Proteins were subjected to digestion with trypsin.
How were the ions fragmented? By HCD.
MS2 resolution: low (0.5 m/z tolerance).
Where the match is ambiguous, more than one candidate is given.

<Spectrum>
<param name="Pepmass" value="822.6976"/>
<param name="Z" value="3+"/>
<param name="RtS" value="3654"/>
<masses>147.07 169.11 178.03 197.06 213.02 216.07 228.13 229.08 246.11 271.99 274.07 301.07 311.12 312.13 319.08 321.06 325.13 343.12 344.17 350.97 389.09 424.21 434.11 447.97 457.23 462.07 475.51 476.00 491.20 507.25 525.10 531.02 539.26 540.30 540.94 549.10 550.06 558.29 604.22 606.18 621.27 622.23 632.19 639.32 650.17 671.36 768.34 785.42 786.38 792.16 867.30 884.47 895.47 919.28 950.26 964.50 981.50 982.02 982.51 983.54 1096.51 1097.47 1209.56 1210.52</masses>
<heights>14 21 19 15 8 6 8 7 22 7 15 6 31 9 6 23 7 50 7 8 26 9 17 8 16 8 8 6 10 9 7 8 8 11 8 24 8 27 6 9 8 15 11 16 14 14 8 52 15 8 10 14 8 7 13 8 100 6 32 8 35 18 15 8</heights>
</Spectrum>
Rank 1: C(cam)C(cam)LDTC(cam)GTEC(cam)LDPVNITNPVK (99%)
Mods: carbamidomethylation on C1, carbamidomethylation on C2, carbamidomethylation on C6 and carbamidomethylation on C10
Chemical formula: C99H164N28O37S4
Monoisotopic mass: 2465.0695 Da
Mass error: +0.6 ppm
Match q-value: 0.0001
Neutral mass: 2465.071 Da
Order not fixed by the main ion series: C6-G7, T8-C10
Fragment assignments: 147.07 is y1, 246.11 is y2, 343.12 is y3, 457.23 is y4, 558.29 is y5, 671.36 is y6, 785.42 is y7, 884.47 is y8, 981.50 is y9, 491.20 is y9(2+), 1096.51 is y10, 1209.56 is y11, 321.06 is b2, 434.11 is b3, 549.10 is b4, 650.17 is b5, 867.30 is b7, 228.13 is y2-H2O, 325.13 is y3-H2O, 768.34 is y7-NH3, 964.50 is y9-NH3, 632.19 is b5-H2O, 792.16 is b6-H2O, 950.26 is b8-H2O, 622.23 is a5, 550.06 is b4 isotope, 786.38 is y7 isotope, 1097.47 is y10 isotope, 1210.52 is y11 isotope